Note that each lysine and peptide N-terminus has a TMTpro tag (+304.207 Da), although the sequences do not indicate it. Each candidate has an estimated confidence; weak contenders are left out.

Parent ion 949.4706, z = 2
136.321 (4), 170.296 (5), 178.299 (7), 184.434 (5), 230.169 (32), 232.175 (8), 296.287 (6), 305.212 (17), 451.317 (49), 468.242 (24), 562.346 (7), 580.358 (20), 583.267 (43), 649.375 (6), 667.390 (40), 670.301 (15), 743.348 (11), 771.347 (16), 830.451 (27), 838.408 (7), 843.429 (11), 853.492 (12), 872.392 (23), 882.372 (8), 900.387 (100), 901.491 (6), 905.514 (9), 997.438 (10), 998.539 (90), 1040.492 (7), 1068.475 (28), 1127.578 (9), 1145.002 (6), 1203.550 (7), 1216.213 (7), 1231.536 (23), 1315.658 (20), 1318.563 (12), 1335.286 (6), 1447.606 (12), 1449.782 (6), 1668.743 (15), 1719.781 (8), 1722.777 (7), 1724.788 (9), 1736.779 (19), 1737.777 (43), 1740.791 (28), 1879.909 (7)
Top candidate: M[Dioxidation]DSTEPAYSEK (0.90)
Monoisotopic mass: 1896.9272 Da
Explained intensity: 69%
Backbone bonds with an ion: 10 of 10
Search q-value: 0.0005
Protein: Elongation factor 1-alpha 2 (Eef1a2, P62631)
Protein's organism: Mus musculus
Neutral mass: 1896.927 Da
Fragment ions:
305.212 whole tag
451.317 y1
468.242 b1
562.346 y2-H2O
580.358 y2
583.267 b2
649.375 y3-H2O
667.390 y3
670.301 b3
743.348 a4
771.347 b4
830.451 y4
872.392 a5
882.372 b5-H2O
900.387 b5
901.491 y5
997.438 b6
998.539 y6
1068.475 b7
1127.578 y7
1203.550 a8
1231.536 b8
1315.658 y9
1318.563 b9
1447.606 b10

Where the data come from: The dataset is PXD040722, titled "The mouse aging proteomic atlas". Organism of origin: Mus musculus. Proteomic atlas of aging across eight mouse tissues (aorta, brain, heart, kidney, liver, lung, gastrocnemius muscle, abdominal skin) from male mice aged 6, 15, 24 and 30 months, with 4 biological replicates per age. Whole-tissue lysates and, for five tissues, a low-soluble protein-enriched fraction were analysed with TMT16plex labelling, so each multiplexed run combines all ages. Recorded for this sample: strain: C57BL/6J; genotype: wild type; mixed in run: ages 6, 15, 24 and 30 months. Enzymatic digestion was performed using trypsin. Source instrument: Orbitrap Fusion Lumos.